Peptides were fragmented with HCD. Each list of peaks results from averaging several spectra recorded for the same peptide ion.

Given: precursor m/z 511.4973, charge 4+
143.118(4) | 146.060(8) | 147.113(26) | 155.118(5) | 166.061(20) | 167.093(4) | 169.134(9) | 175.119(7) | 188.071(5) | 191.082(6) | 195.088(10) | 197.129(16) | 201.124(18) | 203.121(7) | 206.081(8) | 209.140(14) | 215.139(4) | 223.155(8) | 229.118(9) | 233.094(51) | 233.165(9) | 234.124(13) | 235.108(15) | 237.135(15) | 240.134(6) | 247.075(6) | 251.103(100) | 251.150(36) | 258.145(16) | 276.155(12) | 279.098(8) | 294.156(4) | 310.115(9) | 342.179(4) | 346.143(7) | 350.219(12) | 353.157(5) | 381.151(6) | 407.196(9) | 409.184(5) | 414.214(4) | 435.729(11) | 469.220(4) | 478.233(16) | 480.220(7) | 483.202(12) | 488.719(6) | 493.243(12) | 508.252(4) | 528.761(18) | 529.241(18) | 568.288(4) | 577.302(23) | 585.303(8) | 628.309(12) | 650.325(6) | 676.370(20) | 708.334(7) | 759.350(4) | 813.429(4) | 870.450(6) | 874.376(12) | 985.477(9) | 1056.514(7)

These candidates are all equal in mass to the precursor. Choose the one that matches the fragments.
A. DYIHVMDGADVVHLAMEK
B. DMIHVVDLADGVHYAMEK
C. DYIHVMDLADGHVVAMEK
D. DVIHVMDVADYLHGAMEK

Select C (DYIHVMDLADGHVVAMEK).

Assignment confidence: 0.99
Identified fragments: 251.103 a2 | 251.150 internal IH | 147.113 y1 | 577.302 y5 | 676.370 y6 | 201.124 internal DL-28 | 529.241 b4 | 528.761 y10^2+ | 478.233 y4 | 258.145 y2-18 | 237.135 internal HV | 209.140 internal HV-28 | 483.202 internal HVMD | 874.376 b7 | 276.155 y2 | 350.219 internal IHV | 493.243 y9^2+ | 628.309 b5 | 435.729 y8^2+ | 195.088 internal GH | 310.115 internal DGH | 229.118 internal DL | 407.196 y3 | 985.477 y9 | 223.155 internal IH-28 | 279.098 b2 | 585.303 y11^2+ | 1056.514 y10 | 708.334 y13^2+ | 346.143 internal VMD | 870.450 y8 | 381.151 internal ADGH | 247.075 internal MD | 409.184 internal DGHV | 294.156 internal GHV | 167.093 internal GH-28 | 414.214 internal YIH | 759.350 b6 | 813.429 y7